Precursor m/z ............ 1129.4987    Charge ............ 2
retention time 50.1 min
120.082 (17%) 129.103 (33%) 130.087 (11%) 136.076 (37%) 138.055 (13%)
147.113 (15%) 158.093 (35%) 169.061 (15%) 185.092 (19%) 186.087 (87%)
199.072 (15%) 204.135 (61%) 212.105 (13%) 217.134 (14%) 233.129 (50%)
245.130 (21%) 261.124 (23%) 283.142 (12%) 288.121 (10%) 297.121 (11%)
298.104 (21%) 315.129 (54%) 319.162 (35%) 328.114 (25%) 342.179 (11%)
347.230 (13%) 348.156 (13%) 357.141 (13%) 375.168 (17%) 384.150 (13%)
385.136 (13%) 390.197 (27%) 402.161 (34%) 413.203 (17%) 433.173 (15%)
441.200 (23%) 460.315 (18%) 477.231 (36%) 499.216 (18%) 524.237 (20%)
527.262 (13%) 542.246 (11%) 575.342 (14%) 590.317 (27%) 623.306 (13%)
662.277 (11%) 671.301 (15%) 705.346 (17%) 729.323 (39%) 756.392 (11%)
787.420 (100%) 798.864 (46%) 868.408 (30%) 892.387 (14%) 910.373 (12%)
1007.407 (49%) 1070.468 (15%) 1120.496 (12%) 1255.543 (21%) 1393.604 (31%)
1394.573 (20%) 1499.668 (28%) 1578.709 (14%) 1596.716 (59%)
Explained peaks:
- 147.11: y1
- 204.14: y2
- 319.16: y3
- 390.20: y4
- 477.23: y5
- 590.32: y6
- 705.35: y7
- 868.41: y8
- 1070.47: y10
- 1255.54: y13
- 1499.67: y15
- 1596.72: y16
- 798.86: y16²⁺
- 186.09: b2
- 315.13: b3
- 402.16: b4
- 499.22: b5
- 662.28: b6
- 129.10: y1-H2O
- 130.09: y1-NH3
- 1578.71: y16-H2O
- 169.06: b2-NH3
- 297.12: b3-H2O
- 298.10: b3-NH3
- 384.15: b4-H2O
- 385.14: b4-NH3
- 158.09: a2
- 1120.50: p-H2O²⁺
- 185.09: SP internal
- 217.13: PF-CO internal
- 233.13: PY-CO internal
- 245.13: PF internal
- 261.12: PY internal
- 288.12: AES internal
- 348.16: SPY internal
- 527.26: PPFGGA internal
- 120.08: imm. F
- 136.08: imm. Y
ID: NAESPYPPFGGASDYDLSADGK (prob. 99%)
PTMs: none
Chemical formula: C99H140N24O37
Monoisotopic mass: 2256.9811 Da
Intensity explained: 65%
Bond coverage: 16 of 21
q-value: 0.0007
Residues whose order the peaks leave open: N1-A2, P8-F9, G10-A12, S13-D14

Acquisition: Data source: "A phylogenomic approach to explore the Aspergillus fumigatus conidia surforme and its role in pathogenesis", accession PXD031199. Sample conditions: material: conidial surface peptides (trypsin shaving); medium: potato dextrose agar. The proteins underwent trypsin digestion. The experiment used Q Exactive HF as its mass spectrometer.